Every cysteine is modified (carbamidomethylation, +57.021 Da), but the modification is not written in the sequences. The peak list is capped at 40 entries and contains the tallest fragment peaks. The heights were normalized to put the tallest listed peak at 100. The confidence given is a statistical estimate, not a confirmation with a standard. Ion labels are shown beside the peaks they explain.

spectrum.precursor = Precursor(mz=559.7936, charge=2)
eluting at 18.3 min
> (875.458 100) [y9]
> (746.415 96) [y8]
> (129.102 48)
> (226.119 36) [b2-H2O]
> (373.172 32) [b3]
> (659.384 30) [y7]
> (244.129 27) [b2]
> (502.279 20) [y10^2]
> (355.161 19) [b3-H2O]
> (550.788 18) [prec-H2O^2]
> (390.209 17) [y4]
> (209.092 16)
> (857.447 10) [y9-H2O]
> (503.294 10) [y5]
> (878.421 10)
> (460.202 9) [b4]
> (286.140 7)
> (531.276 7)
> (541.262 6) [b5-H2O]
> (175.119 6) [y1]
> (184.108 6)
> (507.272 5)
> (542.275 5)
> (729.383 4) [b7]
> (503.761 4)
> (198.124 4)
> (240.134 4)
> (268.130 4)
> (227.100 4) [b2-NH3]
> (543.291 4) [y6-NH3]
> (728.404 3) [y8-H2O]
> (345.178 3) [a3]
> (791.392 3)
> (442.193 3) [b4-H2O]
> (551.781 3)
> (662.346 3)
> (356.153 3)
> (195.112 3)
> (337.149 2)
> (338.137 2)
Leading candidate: DKESVGLGSAR
Reliability: very strong, 99%
Mods: none | Elemental formula: C45H79N15O18 | Mass error: -0.1 ppm | Backbone bonds with an ion: 7 of 10 | Neutral mass: 1117.573 Da | Order taken from the database: V5-G6, G8-A10

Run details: Sample details: run type: standard. MS2 fragmentation method: HCD. No biological sample was used; the peptides were synthesised.